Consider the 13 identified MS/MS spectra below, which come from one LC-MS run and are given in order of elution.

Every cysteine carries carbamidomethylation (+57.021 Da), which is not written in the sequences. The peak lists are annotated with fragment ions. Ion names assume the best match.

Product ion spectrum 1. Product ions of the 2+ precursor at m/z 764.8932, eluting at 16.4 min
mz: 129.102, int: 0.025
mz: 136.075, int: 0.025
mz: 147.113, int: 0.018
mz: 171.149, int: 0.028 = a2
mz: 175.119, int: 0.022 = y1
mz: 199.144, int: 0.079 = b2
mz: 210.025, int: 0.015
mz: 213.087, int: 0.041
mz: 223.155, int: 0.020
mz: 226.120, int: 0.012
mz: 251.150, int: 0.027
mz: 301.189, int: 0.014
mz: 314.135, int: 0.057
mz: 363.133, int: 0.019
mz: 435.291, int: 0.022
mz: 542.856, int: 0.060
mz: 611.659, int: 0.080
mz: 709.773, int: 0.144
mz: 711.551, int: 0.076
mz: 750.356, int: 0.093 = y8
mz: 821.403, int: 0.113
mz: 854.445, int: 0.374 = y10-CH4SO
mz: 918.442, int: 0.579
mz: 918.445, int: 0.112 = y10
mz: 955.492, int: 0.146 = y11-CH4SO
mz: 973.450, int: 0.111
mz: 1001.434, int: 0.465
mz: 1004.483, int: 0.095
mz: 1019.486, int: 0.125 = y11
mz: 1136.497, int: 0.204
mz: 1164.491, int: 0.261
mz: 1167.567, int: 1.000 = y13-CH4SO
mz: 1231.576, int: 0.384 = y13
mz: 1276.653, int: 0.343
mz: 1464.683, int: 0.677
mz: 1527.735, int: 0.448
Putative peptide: VVVPDTPAGAM(ox)SAAAR, 0.90
Calculated mass: 1527.7715 Da
Precursor error: +0.2 ppm
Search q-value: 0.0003
Measured neutral mass: 1527.772 Da

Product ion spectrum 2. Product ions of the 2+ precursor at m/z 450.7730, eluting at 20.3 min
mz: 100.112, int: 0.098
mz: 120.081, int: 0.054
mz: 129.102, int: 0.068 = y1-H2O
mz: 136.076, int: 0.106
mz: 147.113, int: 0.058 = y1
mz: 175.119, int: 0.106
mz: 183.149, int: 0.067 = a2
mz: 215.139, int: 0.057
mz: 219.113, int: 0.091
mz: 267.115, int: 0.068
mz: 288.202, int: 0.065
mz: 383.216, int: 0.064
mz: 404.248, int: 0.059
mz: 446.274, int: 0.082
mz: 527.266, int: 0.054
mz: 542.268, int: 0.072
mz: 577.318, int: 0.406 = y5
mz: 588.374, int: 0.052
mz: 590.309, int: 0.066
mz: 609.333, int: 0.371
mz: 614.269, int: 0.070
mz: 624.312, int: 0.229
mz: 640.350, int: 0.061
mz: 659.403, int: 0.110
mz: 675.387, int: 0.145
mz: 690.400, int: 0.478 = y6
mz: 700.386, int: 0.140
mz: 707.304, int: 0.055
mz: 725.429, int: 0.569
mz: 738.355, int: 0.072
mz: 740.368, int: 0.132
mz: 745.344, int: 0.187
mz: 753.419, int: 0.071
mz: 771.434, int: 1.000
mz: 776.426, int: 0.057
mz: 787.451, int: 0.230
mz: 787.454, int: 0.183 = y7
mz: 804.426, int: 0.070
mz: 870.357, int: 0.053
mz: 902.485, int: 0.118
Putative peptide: LPISETLK, 0.99
Calculated mass: 899.5328 Da
Precursor error: -1.5 ppm
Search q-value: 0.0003
Measured neutral mass: 899.531 Da

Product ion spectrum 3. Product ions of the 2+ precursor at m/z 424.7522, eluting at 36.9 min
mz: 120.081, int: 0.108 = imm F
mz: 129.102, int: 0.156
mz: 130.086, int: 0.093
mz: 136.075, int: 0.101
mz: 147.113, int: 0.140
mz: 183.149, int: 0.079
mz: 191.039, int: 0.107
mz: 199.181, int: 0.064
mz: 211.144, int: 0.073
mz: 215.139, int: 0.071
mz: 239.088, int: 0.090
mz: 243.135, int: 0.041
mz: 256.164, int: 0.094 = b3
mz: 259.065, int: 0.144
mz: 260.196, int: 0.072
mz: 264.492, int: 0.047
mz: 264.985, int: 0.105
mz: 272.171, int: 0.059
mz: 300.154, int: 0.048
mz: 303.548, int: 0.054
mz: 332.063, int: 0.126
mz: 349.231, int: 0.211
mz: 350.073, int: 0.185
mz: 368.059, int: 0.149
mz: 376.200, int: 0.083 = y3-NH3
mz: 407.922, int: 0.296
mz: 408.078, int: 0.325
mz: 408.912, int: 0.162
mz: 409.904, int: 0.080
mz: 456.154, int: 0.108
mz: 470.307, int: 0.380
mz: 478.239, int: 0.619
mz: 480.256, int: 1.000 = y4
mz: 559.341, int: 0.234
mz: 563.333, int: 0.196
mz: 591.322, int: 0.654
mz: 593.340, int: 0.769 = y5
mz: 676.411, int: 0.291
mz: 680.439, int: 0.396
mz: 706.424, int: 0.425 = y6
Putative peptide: AALLSFAR, 0.90
Calculated mass: 847.4916 Da
Precursor error: -2.0 ppm
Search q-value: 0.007
Measured neutral mass: 847.490 Da

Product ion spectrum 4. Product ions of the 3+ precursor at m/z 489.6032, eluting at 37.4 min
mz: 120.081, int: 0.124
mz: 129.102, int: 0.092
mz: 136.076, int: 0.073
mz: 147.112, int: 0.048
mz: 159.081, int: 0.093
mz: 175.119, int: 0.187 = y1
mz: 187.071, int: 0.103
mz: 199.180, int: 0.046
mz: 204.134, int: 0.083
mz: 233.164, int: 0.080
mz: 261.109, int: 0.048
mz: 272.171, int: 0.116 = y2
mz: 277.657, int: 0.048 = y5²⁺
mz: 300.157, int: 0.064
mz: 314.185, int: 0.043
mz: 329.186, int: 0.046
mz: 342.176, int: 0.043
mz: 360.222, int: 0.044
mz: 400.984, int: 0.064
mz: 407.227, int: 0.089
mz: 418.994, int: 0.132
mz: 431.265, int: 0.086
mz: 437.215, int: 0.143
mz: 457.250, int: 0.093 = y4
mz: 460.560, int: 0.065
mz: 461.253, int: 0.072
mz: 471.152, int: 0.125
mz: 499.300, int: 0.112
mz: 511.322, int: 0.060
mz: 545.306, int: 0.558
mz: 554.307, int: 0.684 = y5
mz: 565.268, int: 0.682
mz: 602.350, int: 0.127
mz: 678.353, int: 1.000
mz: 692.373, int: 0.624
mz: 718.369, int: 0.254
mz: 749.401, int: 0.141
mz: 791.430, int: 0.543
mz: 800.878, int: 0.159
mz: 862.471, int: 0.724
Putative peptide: AAQLDSITIPQGPR, 0.90
Calculated mass: 1465.7889 Da
Precursor error: -0.8 ppm
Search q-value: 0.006
Measured neutral mass: 1465.788 Da

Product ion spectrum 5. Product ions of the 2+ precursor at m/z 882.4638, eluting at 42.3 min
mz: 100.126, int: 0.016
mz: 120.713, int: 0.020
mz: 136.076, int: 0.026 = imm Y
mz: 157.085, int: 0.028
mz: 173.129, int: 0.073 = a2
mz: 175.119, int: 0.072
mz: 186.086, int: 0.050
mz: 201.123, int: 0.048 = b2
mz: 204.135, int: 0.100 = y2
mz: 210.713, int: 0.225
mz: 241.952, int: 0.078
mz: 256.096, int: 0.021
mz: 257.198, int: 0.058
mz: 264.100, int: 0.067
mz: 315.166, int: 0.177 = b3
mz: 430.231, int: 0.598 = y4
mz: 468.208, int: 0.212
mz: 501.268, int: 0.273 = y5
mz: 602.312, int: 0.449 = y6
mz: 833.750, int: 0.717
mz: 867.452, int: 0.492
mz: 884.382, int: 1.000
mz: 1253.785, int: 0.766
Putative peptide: SINANYTSVLVTAPEGK, 0.90
Calculated mass: 1762.9101 Da
Precursor error: +1.7 ppm
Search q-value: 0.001
Measured neutral mass: 1762.913 Da

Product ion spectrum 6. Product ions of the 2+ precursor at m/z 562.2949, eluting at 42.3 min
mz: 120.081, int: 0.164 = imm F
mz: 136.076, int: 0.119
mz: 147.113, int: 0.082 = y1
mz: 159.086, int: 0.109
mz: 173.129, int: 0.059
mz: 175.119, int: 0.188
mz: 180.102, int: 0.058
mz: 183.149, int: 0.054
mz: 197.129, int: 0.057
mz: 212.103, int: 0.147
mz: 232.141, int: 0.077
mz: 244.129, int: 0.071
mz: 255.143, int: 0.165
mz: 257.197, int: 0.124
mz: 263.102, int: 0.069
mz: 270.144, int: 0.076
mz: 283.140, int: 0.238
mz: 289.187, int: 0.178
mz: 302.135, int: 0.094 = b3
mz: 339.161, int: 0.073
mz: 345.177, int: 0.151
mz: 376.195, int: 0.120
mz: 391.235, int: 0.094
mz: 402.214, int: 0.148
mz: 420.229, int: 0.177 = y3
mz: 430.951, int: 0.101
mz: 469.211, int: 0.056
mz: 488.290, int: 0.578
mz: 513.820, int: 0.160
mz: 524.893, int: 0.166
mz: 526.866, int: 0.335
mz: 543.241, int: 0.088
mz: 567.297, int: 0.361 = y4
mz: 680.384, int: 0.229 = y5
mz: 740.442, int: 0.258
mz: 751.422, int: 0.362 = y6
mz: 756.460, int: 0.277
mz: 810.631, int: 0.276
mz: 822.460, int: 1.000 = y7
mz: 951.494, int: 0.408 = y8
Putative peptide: TAEAALFCIK, 0.99
Calculated mass: 1122.5743 Da
Precursor error: +0.8 ppm
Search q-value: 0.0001
Measured neutral mass: 1122.575 Da

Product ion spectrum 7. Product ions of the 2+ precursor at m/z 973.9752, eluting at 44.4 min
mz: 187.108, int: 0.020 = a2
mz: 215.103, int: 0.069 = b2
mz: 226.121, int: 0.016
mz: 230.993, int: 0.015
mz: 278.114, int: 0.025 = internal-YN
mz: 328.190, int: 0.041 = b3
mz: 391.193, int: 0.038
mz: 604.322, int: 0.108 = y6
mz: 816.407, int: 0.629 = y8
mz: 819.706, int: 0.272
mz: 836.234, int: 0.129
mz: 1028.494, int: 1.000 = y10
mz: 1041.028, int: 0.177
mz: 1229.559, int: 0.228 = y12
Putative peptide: DVLYNLSNPDPDAEASVK, 0.90
Calculated mass: 1945.9269 Da
Precursor error: +4.6 ppm
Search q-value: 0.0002
Measured neutral mass: 1945.936 Da

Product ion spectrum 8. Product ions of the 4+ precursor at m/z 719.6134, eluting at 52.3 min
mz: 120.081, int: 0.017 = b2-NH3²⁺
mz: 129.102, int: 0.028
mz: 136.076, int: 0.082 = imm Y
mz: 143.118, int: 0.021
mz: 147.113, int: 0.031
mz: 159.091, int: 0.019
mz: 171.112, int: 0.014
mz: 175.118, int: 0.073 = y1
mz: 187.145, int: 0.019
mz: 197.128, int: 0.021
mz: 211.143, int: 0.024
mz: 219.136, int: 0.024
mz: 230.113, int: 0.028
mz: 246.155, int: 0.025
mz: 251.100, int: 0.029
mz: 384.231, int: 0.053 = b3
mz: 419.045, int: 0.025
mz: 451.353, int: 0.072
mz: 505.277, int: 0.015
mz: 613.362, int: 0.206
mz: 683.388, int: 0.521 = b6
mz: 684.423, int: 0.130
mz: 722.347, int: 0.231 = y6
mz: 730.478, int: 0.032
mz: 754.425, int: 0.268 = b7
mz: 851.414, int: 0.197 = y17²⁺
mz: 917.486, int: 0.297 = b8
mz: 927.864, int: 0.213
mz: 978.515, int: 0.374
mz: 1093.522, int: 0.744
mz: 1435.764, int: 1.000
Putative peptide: RVQLADAYLSGAELAGHGGSSLPEAYSR, 0.90
Calculated mass: 2874.4260 Da
Precursor error: -0.5 ppm
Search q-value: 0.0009
Measured neutral mass: 2874.424 Da

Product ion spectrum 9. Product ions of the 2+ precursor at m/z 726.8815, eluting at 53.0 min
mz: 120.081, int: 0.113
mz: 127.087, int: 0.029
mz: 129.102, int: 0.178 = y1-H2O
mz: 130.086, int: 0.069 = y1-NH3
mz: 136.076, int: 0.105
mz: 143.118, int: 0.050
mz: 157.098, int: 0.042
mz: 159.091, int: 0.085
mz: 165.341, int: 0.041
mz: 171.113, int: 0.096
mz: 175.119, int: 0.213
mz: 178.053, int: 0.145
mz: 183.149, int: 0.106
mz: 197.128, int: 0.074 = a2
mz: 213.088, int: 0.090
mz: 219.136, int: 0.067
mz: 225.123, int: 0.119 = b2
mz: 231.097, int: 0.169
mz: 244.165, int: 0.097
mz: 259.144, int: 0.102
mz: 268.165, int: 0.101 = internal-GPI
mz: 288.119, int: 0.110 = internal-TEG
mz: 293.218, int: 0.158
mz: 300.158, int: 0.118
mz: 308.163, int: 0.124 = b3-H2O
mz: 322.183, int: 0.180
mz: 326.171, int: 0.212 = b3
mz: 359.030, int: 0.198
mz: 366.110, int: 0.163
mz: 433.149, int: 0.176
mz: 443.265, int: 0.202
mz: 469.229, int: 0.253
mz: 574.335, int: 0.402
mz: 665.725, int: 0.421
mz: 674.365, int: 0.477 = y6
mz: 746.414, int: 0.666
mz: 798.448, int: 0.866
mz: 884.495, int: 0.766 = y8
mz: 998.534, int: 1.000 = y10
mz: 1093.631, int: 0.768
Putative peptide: (pyro)-QLTEGGPIEEVAVK, 0.90
Calculated mass: 1451.7508 Da
Precursor error: -1.6 ppm
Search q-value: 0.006
Measured neutral mass: 1451.748 Da

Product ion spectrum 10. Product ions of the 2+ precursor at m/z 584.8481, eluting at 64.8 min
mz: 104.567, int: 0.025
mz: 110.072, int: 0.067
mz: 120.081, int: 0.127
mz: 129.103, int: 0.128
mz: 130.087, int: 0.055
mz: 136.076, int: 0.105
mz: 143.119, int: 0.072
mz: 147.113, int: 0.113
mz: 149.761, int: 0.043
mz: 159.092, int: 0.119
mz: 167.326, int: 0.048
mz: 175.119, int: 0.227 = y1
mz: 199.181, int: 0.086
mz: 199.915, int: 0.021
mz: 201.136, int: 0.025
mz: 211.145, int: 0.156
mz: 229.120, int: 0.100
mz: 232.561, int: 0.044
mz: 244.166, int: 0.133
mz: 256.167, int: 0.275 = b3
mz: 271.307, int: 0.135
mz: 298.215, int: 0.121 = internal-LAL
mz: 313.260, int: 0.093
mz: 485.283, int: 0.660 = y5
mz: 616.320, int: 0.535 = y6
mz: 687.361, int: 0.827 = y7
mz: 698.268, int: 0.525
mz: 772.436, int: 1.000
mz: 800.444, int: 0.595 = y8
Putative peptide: ALALLAMPGVGR, 0.99
Calculated mass: 1167.6798 Da
Precursor error: +1.6 ppm
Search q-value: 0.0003
Measured neutral mass: 1167.682 Da

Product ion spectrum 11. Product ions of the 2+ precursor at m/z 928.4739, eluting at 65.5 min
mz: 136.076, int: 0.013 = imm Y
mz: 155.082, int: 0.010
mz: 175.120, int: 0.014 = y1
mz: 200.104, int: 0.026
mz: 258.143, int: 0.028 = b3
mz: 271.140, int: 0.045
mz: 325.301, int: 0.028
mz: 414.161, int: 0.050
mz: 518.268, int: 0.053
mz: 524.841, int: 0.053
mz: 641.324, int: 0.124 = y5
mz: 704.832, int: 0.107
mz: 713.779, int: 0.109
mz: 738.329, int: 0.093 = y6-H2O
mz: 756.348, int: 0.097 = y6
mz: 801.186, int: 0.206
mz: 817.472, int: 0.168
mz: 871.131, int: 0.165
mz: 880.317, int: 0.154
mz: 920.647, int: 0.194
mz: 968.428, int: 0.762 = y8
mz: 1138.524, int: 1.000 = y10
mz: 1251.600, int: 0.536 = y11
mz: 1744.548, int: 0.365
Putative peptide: LGSYALIGLPDDTYTTR, 0.90
Calculated mass: 1854.9363 Da
Precursor error: -1.7 ppm
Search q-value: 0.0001
Measured neutral mass: 1854.933 Da

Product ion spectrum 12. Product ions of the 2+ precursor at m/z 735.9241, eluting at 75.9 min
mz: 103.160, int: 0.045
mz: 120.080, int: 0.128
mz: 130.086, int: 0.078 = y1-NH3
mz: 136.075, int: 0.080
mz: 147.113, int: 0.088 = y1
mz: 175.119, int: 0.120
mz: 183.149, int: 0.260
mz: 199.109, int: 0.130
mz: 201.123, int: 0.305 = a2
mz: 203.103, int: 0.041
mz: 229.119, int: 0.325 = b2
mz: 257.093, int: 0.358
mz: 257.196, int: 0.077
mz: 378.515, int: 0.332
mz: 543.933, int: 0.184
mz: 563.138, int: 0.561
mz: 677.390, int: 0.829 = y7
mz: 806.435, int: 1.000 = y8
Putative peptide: DLLPIIEGSVVSTK, 0.90
Calculated mass: 1469.8341 Da
Precursor error: -0.3 ppm
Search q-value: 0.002
Measured neutral mass: 1469.834 Da

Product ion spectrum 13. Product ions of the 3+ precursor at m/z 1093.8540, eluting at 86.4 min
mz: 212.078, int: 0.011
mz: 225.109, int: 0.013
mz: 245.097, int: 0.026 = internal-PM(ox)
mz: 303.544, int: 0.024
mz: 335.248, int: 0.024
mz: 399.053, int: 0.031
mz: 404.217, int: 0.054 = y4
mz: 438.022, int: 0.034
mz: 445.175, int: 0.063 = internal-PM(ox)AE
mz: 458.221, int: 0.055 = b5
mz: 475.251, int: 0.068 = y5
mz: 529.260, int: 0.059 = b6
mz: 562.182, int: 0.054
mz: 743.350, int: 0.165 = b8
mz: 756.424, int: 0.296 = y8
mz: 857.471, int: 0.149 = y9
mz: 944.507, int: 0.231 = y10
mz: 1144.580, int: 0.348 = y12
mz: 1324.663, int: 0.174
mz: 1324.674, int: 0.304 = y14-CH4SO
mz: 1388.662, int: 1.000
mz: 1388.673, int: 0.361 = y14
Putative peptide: AVAESAVDVESYVDELDVPM(ox)AESTPLAAAGEK, 0.90
Calculated mass: 3278.5388 Da
Precursor error: +0.4 ppm
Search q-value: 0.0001
Measured neutral mass: 3278.540 Da

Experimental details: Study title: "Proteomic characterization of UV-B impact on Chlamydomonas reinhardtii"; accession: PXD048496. Taxon: Chlamydomonas reinhardtii. Digestion enzyme: trypsin. The measurements were made on Q Exactive HF.